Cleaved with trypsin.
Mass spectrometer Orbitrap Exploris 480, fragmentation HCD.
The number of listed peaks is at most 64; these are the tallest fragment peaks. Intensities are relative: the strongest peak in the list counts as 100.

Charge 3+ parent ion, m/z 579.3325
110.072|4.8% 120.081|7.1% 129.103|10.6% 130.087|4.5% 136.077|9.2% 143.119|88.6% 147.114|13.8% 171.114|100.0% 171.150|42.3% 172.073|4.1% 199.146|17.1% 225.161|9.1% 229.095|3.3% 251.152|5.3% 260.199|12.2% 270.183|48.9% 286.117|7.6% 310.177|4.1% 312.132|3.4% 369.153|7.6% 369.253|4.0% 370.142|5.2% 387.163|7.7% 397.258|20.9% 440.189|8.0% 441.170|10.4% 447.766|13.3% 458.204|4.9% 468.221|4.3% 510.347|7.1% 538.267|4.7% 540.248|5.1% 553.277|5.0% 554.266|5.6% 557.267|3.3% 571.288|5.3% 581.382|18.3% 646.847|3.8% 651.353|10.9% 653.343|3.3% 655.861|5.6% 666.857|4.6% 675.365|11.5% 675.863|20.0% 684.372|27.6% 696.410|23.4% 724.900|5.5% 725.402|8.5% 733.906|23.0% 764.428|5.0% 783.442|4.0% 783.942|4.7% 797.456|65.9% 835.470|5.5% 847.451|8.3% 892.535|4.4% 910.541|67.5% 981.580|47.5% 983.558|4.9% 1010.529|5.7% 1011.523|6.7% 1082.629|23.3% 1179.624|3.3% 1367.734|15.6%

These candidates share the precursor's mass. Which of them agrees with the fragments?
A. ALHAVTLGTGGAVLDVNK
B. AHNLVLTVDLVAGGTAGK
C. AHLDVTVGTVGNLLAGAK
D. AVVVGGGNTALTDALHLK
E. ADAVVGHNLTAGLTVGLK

Choice D, AVVVGGGNTALTDALHLK.

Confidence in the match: almost certain, 99%
Assignments: immonium H at 110.072, y1-H2O at 129.103, y1-NH3 at 130.087, a2 at 143.119, y1 at 147.114, b2 at 171.114, internal VV-CO at 171.150, internal GN at 172.073, internal VV at 199.146, internal GGN at 229.095, internal LH at 251.152, y2 at 260.199, b3 at 270.183, internal GGGN at 286.117, b4 at 369.253, y3 at 397.258, y4 at 510.347, y5 at 581.382, y13++ at 655.861, y14-H2O++ at 675.365, y14-NH3++ at 675.863, y14++ at 684.372, y6 at 696.410, y15-H2O++ at 724.900, y15-H2O++ M+1 at 725.402, y15++ at 733.906, y16++ at 783.442, y16++ M+1 at 783.942, y7 at 797.456, y8-H2O at 892.535, y8 at 910.541, y9 at 981.580, y10 at 1082.629, y14 at 1367.734